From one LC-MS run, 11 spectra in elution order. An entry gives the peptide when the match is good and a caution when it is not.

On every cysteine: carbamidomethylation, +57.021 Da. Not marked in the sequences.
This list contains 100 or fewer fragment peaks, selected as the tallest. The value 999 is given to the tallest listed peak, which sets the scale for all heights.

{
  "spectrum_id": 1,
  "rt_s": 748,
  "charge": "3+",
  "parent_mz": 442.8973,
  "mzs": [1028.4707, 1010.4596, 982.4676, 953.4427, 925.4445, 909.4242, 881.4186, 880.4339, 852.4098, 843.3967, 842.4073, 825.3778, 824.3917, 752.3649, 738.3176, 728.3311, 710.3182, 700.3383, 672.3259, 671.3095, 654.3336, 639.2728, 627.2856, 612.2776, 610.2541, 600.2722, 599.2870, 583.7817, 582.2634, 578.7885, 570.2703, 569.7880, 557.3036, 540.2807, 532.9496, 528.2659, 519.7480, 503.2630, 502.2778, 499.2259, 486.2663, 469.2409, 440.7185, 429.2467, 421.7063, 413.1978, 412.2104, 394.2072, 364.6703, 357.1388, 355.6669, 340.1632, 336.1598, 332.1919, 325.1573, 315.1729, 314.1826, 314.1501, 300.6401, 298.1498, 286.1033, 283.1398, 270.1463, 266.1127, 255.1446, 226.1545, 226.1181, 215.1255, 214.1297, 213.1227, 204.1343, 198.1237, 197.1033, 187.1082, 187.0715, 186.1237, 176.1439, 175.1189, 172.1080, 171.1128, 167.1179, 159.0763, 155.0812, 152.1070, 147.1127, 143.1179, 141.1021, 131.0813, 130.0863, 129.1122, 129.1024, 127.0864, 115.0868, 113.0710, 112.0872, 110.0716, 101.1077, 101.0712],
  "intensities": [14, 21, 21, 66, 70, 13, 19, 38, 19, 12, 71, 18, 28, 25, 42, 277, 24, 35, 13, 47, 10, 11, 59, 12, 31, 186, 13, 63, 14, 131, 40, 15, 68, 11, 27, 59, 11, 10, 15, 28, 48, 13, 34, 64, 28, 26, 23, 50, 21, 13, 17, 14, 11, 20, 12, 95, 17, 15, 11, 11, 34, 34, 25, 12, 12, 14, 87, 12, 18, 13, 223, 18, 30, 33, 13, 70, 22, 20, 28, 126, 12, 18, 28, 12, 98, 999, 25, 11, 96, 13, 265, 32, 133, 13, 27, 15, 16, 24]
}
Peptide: GLTGRP[Oxidation]GDAGPQGK
ID confidence: fair
Measured neutral mass: 1325.670 Da
Annotation: 143.1179 a2; 129.1024 y1-18; 204.1343 y2; 578.7885 y12^2; 171.1128 b2; 147.1127 y1; 130.0863 y1-17; 226.1181 internal PQ; 842.4073 y9; 186.1237 y2-18; 557.3036 y6; 429.2467 y4; 528.2659 y11^2; 486.2663 y5; 570.2703 y12-17^2; 880.4339 b10-18; 283.1398 internal GPQ; 286.1033 internal P[Oxidation]GD; 440.7185 b10-18^2; 187.1082 y2-17; 127.0864 internal GP-28; 824.3917 b9-17; 155.0812 internal GP; 421.7063 y9^2; 112.0872 immonium R-17; 752.3649 b8-18; 101.0712 immonium Q; 412.2104 b9-18^2; 332.1919 y3; 881.4186 b10-17; 214.1297 internal GR; 198.1237 internal PQ-28; 825.3778 y9-17; 159.0763 internal TG; 314.1826 y3-18; 101.1077 immonium K; 569.7880 y12-18^2; 340.1632 internal GPQG; 357.1388 internal P[Oxidation]GDA; 129.1122 immonium R; 187.0715 internal DA; 672.3259 y7; 469.2409 y5-17; 215.1255 y4^2; 131.0813 internal TG-28; 519.7480 y11-17^2; 540.2807 y6-17

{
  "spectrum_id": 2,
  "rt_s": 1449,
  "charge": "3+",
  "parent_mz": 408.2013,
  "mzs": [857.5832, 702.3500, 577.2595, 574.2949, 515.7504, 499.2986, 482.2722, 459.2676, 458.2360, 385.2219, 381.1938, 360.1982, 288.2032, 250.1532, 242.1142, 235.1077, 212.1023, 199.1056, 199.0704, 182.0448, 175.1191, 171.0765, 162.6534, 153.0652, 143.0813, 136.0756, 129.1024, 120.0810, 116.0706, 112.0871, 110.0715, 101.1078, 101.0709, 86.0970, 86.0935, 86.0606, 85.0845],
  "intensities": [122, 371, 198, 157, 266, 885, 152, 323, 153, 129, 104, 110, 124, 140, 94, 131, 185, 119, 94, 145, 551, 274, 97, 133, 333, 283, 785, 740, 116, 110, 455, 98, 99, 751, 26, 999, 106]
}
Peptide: KDFADM[Oxidation]PNLR
ID confidence: good
Mods: oxidation on M6
Elemental formula: C52H83N15O17S
Monoisotopic mass: 1221.5812 Da
Error: +0.7 ppm
Measured neutral mass: 1221.582 Da
Annotation: 499.2986 y4; 86.0970 immonium L/I; 120.0810 immonium F; 175.1191 y1; 577.2595 b5; 482.2722 y4-17; 250.1532 y4^2; 385.2219 y3-17; 288.2032 y2; 112.0871 immonium R-17; 101.1078 a1

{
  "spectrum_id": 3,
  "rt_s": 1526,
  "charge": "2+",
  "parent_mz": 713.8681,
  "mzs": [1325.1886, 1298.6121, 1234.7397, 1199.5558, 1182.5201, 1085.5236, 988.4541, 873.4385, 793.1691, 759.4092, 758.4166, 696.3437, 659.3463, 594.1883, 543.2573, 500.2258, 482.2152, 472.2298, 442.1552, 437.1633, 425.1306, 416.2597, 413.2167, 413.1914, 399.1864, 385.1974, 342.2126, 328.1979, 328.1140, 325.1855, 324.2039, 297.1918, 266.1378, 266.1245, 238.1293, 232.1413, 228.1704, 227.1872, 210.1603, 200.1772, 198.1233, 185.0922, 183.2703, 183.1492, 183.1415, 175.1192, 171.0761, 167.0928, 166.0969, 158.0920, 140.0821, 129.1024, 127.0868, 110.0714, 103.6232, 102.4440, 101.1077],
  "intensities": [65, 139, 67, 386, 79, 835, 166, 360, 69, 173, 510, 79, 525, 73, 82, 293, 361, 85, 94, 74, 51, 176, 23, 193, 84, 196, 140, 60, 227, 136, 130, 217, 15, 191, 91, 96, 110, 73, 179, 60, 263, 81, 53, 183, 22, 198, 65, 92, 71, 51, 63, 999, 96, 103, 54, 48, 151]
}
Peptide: KVNPDDVGGEALGR
ID confidence: firm
Mods: none
Elemental formula: C59H99N19O22
Monoisotopic mass: 1425.7212 Da
Error: +0.3 ppm
Measured neutral mass: 1425.722 Da
Annotation: 1085.5236 y11; 659.3463 y7; 758.4166 y8; 1199.5558 y12; 873.4385 y9; 328.1140 internal PDD; 175.1192 y1; 210.1603 b2-18; 416.2597 y4; 988.4541 y10; 101.1077 a1; 342.2126 b3; 1298.6121 y13; 325.1855 b3-17; 324.2039 b3-18; 228.1704 b2; 232.1413 y2; 442.1552 internal NPDD; 543.2573 y11^2; 1182.5201 y12-17; 200.1772 a2; 328.1979 y3-17; 158.0920 y1-17; 413.2167 b8^2

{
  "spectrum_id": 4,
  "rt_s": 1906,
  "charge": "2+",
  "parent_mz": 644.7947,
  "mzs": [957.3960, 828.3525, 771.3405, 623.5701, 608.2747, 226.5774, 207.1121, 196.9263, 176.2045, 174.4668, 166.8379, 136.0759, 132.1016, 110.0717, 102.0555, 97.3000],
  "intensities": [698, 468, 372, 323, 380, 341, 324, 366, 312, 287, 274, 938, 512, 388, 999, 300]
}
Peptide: IGGHGGEYGEEAL
ID confidence: good
Mods: none
Elemental formula: C55H81N15O21
Monoisotopic mass: 1287.5731 Da
Error: +1.3 ppm
Measured neutral mass: 1287.575 Da
Annotation: 102.0555 immonium E; 136.0759 immonium Y; 957.3960 b10; 132.1016 y1; 828.3525 b9; 110.0717 immonium H; 608.2747 b7; 771.3405 b8

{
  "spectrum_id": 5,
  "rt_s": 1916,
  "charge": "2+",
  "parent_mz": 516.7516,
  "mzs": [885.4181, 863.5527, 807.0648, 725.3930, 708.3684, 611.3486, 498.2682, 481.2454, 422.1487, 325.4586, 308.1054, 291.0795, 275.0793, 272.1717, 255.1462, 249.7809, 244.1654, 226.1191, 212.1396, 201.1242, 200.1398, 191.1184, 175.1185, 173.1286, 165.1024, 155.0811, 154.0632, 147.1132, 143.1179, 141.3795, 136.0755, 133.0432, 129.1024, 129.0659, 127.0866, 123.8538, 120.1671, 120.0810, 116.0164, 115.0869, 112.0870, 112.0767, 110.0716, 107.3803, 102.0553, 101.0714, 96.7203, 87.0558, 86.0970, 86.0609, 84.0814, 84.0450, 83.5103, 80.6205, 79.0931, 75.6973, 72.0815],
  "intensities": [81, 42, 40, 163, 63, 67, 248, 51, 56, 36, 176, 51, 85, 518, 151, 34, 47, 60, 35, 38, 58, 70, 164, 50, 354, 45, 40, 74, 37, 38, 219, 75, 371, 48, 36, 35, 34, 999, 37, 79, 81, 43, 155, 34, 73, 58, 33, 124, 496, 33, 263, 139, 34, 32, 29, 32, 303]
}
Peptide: FCNLPEPR
ID confidence: firm
Mods: only the fixed ones
Elemental formula: C45H69N13O13S
Monoisotopic mass: 1031.4859 Da
Error: +2.7 ppm
Measured neutral mass: 1031.489 Da
Annotation: 120.0810 immonium F; 272.1717 y2; 86.0970 immonium L/I; 498.2682 y4; 308.1054 b2; 175.1185 y1; 725.3930 y6; 255.1462 y2-17; 84.0450 immonium E-18; 87.0558 immonium N; 275.0793 internal CN; 112.0870 immonium R-17; 885.4181 y7; 133.0432 immonium C(cam); 102.0553 immonium E; 611.3486 y5; 708.3684 y6-17; 422.1487 b3

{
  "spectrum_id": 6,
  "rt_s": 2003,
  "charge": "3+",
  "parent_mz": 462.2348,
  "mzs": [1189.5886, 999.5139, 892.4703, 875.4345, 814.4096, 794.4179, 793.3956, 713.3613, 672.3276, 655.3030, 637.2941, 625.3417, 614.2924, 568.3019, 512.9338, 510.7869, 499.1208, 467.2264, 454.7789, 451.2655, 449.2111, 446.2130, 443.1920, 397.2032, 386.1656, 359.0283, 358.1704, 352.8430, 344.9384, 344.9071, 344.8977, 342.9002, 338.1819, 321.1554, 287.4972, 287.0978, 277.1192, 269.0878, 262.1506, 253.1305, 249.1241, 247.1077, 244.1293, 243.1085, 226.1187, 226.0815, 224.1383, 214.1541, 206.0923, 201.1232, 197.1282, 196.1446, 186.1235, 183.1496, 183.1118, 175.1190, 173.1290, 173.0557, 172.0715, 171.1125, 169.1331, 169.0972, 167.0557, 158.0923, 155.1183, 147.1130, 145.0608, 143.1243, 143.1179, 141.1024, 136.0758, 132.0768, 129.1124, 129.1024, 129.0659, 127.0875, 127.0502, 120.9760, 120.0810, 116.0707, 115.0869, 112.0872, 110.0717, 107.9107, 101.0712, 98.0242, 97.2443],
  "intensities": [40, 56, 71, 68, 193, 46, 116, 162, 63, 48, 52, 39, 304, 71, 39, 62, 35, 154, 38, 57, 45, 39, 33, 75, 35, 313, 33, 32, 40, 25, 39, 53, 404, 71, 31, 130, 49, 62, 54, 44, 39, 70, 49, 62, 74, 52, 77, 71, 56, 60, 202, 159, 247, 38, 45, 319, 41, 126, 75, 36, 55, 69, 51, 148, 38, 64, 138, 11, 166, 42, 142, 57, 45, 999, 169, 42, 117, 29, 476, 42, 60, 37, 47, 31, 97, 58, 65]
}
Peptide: N[Deamidated]GNVGKTVFEYR
ID confidence: good
Also possible: NGN[Deamidated]VGKTVFEYR - speculative
Mods: deamidation on N1
Elemental formula: C61H93N17O20
Monoisotopic mass: 1383.6783 Da
Error: +3.1 ppm
Measured neutral mass: 1383.683 Da
Annotation (best match): 120.0810 immonium F; 338.1819 y2; 175.1190 y1; 614.2924 y4; 814.4096 y6; 713.3613 y5; 467.2264 y3; 158.0923 y1-17; 136.0758 immonium Y; 145.0608 a2; 287.0978 b3; 173.0557 b2; 321.1554 y2-17; 672.3276 b7; 269.0878 b3-18; 999.5139 y8; 655.3030 b7-17; 449.2111 y3-18; 129.1124 immonium R; 112.0872 immonium R-17; 386.1656 b4; 443.1920 b5; 358.1704 a4

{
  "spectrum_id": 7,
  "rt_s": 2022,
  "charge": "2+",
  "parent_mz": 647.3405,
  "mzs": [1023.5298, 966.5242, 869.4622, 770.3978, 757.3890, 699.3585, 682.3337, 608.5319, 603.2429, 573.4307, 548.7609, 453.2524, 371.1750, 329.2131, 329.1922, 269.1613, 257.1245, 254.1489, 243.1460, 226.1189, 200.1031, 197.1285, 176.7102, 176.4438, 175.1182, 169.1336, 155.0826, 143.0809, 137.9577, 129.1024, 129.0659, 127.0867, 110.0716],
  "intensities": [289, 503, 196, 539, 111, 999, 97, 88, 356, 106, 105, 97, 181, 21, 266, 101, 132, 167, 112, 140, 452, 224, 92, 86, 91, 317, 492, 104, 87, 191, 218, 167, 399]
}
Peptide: AGAAGPVAPLCPGR
ID confidence: firm
Mods: only the fixed ones
Elemental formula: C55H92N18O16S
Monoisotopic mass: 1292.6659 Da
Error: +0.4 ppm
Measured neutral mass: 1292.666 Da
Annotation: 699.3585 y6; 770.3978 y7; 966.5242 y9; 155.0826 internal GP; 200.1031 b3; 169.1336 internal PV-28; 1023.5298 y10; 329.1922 y3; 197.1285 internal PV; 129.0659 b2; 869.4622 y8; 371.1750 internal PLC; 254.1489 internal GPV; 127.0867 internal GP-28; 226.1189 internal AGP; 257.1245 internal GAAG; 143.0809 internal AA; 682.3337 y6-17; 175.1182 y1

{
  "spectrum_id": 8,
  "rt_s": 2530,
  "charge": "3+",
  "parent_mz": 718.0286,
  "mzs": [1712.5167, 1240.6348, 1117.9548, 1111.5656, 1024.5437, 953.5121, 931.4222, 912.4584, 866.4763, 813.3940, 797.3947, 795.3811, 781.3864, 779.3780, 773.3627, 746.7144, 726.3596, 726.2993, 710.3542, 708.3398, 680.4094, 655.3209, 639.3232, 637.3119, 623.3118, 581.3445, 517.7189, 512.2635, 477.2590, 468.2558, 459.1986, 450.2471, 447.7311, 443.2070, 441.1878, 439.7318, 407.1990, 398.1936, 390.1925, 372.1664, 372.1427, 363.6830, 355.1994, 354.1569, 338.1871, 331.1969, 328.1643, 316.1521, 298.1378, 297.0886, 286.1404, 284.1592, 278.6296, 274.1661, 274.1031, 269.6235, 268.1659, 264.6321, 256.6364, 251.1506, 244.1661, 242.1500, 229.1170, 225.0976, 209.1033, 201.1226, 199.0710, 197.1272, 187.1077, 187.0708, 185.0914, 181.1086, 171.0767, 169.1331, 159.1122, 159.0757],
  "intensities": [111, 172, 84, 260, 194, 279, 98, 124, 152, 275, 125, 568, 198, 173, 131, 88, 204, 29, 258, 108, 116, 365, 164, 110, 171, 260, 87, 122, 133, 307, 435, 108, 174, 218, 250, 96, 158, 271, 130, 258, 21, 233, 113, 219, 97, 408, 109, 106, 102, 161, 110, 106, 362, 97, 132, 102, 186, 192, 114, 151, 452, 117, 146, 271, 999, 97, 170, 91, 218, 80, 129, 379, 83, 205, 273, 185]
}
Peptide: H[Oxidation]AFSPVASVESASGEVLHSPK
ID confidence: fair
Measured neutral mass: 2151.064 Da
Annotation: 795.3811 b8-18; 244.1661 y2; 459.1986 b4; 331.1969 y3; 655.3209 b6; 278.6296 b5^2; 468.2558 y4; 953.5121 y9; 813.3940 b8; 159.1122 internal SV-28; 225.0976 b2; 398.1936 b8-18^2; 1111.5656 y11; 581.3445 y5; 372.1664 b3; 441.1878 b4-18; 363.6830 b7^2; 354.1569 b3-18; 187.1077 internal SV; 169.1331 internal PV-28; 726.3596 b7; 1024.5437 y10; 268.1659 internal PVA; 159.0757 internal AS; 447.7311 b9-18^2; 407.1990 b8^2; 866.4763 y8; 251.1506 internal LH; 229.1170 internal VE; 477.2590 y9^2; 274.1031 internal SGE; 185.0914 internal SP; 912.4584 b9; 680.4094 y6; 355.1994 internal SPVA; 286.1404 internal GEV; 637.3119 b6-18; 328.1643 b6^2; 450.2471 y4-18; 708.3398 b7-18; 284.1592 internal SPV; 316.1521 internal SVE; 269.6235 b5-18^2; 298.1378 internal SVE-18; 201.1226 internal VE-28; 197.1272 internal PV; 187.0708 internal GE

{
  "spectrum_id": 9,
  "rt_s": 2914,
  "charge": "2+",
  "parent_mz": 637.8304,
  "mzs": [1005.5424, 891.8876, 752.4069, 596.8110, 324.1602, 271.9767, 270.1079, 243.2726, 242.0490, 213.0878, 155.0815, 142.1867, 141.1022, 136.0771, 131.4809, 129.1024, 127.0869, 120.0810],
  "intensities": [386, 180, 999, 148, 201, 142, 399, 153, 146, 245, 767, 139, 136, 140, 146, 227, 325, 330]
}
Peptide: GPDPGVPAYRFV
ID confidence: fair
Measured neutral mass: 1273.646 Da
Annotation: 752.4069 y6; 155.0815 b2; 270.1079 b3; 1005.5424 y9; 120.0810 immonium F; 127.0869 a2; 213.0878 internal PD; 136.0771 immonium Y

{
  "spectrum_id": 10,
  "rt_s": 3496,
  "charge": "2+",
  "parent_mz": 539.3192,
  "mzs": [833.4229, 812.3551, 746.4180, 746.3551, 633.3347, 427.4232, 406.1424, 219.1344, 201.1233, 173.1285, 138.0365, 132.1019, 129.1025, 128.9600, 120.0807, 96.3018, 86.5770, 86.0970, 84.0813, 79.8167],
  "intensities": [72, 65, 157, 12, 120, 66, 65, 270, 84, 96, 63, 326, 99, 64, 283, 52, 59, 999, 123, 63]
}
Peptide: KGTQAFLLSL
ID confidence: good
Mods: none
Elemental formula: C50H84N12O14
Monoisotopic mass: 1076.6230 Da
Error: +0.8 ppm
Measured neutral mass: 1076.624 Da
Annotation: 86.0970 immonium L/I; 132.1019 y1; 120.0807 immonium F; 219.1344 y2; 746.4180 b7; 84.0813 immonium K-17; 633.3347 b6; 201.1233 y2-18

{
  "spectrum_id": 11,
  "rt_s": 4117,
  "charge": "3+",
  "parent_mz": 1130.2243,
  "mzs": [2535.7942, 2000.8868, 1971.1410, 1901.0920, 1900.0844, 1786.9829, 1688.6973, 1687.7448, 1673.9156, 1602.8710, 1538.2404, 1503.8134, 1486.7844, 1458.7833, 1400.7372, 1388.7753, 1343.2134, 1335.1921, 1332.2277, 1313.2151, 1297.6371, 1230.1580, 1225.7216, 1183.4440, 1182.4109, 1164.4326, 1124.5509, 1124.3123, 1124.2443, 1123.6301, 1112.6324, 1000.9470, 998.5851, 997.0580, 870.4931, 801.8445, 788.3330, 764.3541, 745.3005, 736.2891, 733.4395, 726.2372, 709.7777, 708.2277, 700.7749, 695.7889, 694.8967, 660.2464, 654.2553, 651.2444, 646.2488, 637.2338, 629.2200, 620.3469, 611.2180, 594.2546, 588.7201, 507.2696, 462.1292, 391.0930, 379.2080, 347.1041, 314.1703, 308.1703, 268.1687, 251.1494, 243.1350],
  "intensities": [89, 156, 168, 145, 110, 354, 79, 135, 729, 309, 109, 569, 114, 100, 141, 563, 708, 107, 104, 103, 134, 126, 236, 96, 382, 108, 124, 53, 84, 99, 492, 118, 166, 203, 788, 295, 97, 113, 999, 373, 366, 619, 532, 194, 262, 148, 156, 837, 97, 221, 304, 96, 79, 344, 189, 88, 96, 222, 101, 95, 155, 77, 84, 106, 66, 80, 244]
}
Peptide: ELACDDPETEHVALIAVDYLNKHLLQGFR + a sodium ion in place of a proton (+21.982 Da) (site open)
ID confidence: good
Measured neutral mass: 3387.651 Da
Annotation: 745.3005 b13^2; 660.2464 b11^2; 870.4931 y7; 1673.9156 y14; 1343.2134 y23^2; 1503.8134 y12; 1388.7753 y11; 709.7777 b12^2; 1112.6324 y9; 1182.4109 b10; 736.2891 b13-18^2; 733.4395 y6; 1786.9829 y15; 620.3469 y5; 1602.8710 y13; 801.8445 b14^2; 700.7749 b12-18^2; 243.1350 b2; 1225.7216 y10; 507.2696 y4; 651.2444 b11-18^2; 1971.1410 y17; 998.5851 y8; 694.8967 y11^2; 2000.8868 b18; 379.2080 y3; 1901.0920 y16 isotope; 1400.7372 y24^2; 1230.1580 y21^2; 1124.5509 precursor-17^3; 1000.9470 b18^2; 1486.7844 y12-17; 1900.0844 y16; 1538.2404 y26^2; 1164.4326 b10-18; 308.1703 internal HVA; 462.1292 internal ACDD; 391.0930 internal CDD; 314.1703 b3; 251.1494 internal HL; 347.1041 internal ACD

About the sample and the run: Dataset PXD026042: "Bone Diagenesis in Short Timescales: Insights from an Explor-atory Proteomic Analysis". Species: Rattus rattus. The sample: material: limb bone; extract: acid-insoluble guanidine hydrochloride extract. Enzymatic digestion was performed using trypsin. Recorded on Q Exactive HF.